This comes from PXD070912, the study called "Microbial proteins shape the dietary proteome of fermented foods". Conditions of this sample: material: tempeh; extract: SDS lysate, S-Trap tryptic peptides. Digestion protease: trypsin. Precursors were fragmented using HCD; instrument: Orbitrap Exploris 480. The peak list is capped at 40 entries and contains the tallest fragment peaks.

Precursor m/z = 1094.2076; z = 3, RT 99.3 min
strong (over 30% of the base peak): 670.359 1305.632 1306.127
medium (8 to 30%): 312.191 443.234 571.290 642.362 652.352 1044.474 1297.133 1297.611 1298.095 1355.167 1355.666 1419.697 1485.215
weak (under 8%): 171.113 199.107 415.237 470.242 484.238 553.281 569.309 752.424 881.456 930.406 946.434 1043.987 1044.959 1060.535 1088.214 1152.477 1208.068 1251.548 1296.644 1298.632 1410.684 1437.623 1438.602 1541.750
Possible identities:
  TPLMQVPVLVDLN(deam)GN(deam)HLWVNC(cam)EQHYSSK [likely]
Observed mass: 3279.601 Da
Peak identities: 484.24 y4 | 1152.48 y9 | 1251.55 y10 | 1437.62 y11 | 930.41 y15 2+ | 1044.47 y17 2+ | 1208.07 y20 2+ | 1306.13 y22 2+ | 1355.67 y23 2+ | 1419.70 y24 2+ | 1485.22 y25 2+ | 1541.75 y26 2+ | 199.11 b2 | 312.19 b3 | 443.23 b4 | 571.29 b5 | 670.36 b6 | 1297.13 y22-H2O 2+ | 1297.61 y22-NH3 2+ | 1410.68 y24-H2O 2+ | 553.28 b5-H2O | 652.35 b6-H2O | 171.11 a2 | 415.24 a4 | 1088.21 parent-H2O 3+ | 470.24 int PLMQ